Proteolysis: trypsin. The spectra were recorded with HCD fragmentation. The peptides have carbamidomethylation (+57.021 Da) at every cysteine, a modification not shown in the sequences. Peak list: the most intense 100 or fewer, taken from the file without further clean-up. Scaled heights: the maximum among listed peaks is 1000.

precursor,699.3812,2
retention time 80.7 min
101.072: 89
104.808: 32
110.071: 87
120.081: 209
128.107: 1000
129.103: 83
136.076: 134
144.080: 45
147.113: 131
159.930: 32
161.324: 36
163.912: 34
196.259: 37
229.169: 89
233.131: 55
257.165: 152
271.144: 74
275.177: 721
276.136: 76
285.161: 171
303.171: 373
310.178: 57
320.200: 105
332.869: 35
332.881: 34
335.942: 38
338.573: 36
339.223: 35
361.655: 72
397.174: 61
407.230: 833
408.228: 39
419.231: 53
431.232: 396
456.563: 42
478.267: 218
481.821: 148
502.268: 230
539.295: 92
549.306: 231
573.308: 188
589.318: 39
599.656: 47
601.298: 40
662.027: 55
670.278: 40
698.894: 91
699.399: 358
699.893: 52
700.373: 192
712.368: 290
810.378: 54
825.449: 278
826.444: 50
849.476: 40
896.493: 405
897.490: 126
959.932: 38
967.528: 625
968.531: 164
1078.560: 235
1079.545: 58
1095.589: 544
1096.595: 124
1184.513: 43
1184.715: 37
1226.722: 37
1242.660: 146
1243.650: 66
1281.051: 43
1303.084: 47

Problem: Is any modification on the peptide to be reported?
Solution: Yes, the peptide has acetylation on the N-terminus.

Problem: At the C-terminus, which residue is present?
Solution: Lysine [K].

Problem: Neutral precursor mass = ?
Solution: 1396.748 Da, found by subtracting 1.00728 from the m/z and multiplying the difference by 2.

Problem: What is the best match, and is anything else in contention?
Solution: [Acetyl]-IFQAALYAAPYK (confidence 99%)

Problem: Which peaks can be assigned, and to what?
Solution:
- y1 +K, 147.113
- y2 +Y, 310.178
- y3 +P, 407.230
- y4 +A, 478.267
- y5 +A, 549.306
- y6 +Y, 712.368
- y7 +L, 825.449
- y8 +A, 896.493
- y9 +A, 967.528
- y10 +Q, 1095.589
- y11 +F, 1242.660
- b2 +[Acetyl]-IF, 303.171
- b3 +Q, 431.232
- b4 +A, 502.268
- b5 +A, 573.308
- y1-H2O, 129.103
- y10-NH3, 1078.560
- b2-H2O, 285.161
- a1, 128.107
- a2, 275.177
- internal QAA, 271.144
- internal FQ, 276.136
- internal AALY, 419.231
- immonium Q, 101.072
- immonium F, 120.081
- immonium Y, 136.076
- y8+i, 897.490
- y9+i, 968.531
- y10+i, 1096.595

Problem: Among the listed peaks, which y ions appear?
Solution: y1, y2, y3, y4, y5, y6, y7, y8, y9, y10 and y11.

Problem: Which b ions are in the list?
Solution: b2, b3, b4 and b5.